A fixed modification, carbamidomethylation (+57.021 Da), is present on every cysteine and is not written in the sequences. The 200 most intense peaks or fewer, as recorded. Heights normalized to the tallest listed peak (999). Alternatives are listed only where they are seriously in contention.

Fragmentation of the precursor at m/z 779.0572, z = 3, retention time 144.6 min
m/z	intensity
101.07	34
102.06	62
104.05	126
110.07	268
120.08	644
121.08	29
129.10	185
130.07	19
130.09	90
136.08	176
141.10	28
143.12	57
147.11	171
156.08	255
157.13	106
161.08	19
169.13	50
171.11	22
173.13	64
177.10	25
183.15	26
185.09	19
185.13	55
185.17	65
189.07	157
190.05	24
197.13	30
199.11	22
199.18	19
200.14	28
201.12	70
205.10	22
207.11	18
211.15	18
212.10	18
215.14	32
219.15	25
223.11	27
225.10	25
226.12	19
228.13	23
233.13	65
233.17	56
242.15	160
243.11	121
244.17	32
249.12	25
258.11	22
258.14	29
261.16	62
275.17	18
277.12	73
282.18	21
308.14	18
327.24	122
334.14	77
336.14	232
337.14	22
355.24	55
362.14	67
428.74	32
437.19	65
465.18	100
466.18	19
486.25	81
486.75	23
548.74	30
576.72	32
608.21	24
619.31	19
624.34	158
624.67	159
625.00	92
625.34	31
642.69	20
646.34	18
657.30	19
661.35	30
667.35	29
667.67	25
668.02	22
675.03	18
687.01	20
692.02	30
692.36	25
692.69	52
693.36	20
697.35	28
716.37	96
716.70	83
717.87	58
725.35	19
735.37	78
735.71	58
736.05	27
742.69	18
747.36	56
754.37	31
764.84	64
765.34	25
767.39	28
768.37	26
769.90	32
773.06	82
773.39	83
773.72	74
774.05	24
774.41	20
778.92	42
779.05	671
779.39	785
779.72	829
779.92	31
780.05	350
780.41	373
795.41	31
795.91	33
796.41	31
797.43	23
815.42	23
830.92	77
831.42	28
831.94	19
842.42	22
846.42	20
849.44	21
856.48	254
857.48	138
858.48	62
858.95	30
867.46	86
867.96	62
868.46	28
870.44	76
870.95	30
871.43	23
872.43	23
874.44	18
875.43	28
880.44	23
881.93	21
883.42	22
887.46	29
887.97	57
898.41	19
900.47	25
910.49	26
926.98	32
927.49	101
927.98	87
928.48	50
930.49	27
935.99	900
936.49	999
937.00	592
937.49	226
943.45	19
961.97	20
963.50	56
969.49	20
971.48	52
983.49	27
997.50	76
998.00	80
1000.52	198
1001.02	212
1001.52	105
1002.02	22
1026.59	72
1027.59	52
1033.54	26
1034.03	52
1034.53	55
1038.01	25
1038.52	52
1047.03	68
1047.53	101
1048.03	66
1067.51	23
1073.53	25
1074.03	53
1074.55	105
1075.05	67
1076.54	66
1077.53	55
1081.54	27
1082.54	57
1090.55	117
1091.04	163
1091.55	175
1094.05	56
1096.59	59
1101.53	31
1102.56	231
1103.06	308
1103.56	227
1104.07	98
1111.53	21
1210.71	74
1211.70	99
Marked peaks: 156.08: y1 +H; 243.11: y2 +S; 870.44: y8; 971.48: y9 +T; 486.25: y9^2; 795.41: y14^2; 830.92: y15^2 +A; 887.46: y16^2 +L; 935.99: y17^2 +P; 1000.52: y18^2 +E; 667.35: y18^3; 1074.03: y19^2 +F; 716.37: y19^3; 1102.56: y20^2 +G; 735.37: y20^3; 189.07: b2 +MG; 336.14: b3 +F; 465.18: b4 +E; 883.42: b16^2; 997.50: b18^2 +EV; 1047.03: b19^2 +V; 1090.55: b20^2 +S; 225.10: y2-18; 1082.54: y10-18; 926.98: y17-18^2; 927.49: y17-17^2; 1094.05: y20-17^2; 657.30: b6-18; 874.44: b16-18^2; 1038.01: b19-18^2; 1038.52: b19-17^2; 1081.54: b20-18^2; 161.08: a2; 308.14: a3; 437.19: a4; 773.06: prec-18^3; 779.05: prec^3; 143.12: internal-GL-28; 157.13: internal-LA-28; 171.11: internal-GL; 177.10: internal-GF-28; 183.15: internal-PL-28; 185.13: internal-LA; 205.10: internal-GF; 211.15: internal-PL; 249.12: internal-FE-28; 277.12: internal-FE; 282.18: internal-PLA; 334.14: internal-GFE; 102.06: immonium E; 104.05: immonium M; 110.07: immonium H; 120.08: immonium F; 136.08: immonium Y; 121.08: immonium F M+1; 337.14: b3 M+1; 466.18: b4 M+1; 486.75: y9^2 M+1; 716.70: y19^3 M+1; 735.71: y20^3 M+1; 773.39: prec-18^3 M+1; 773.72: prec-18^3 M+2; 774.05: prec-18^3 M+3; 779.39: prec^3 M+1; 779.72: prec^3 M+2; 780.05: prec^3 M+3; 795.91: y14^2 M+1; 796.41: y14^2 M+2; 831.42: y15^2 M+1; 927.98: y17-17^2 M+1; 928.48: y17-17^2 M+2; 936.49: y17^2 M+1; 937.00: y17^2 M+2; 937.49: y17^2 M+3; 998.00: b18^2 M+1; 1001.02: y18^2 M+1; 1001.52: y18^2 M+2; 1002.02: y18^2 M+3; 1047.53: b19^2 M+1; 1048.03: b19^2 M+2; 1103.06: y20^2 M+1; 1103.56: y20^2 M+2; 1104.07: y20^2 M+3
Interpretation: MGFEPLAYRGLETGSREVVSH
Confidence: 0.99
Alternatives: none
Mass error: +3.0 ppm | Species: Homo sapiens

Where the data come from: The sample was prepared from Homo sapiens. The sample: method: Q Exactive, LC-MS/MS. Dissociation method: HCD.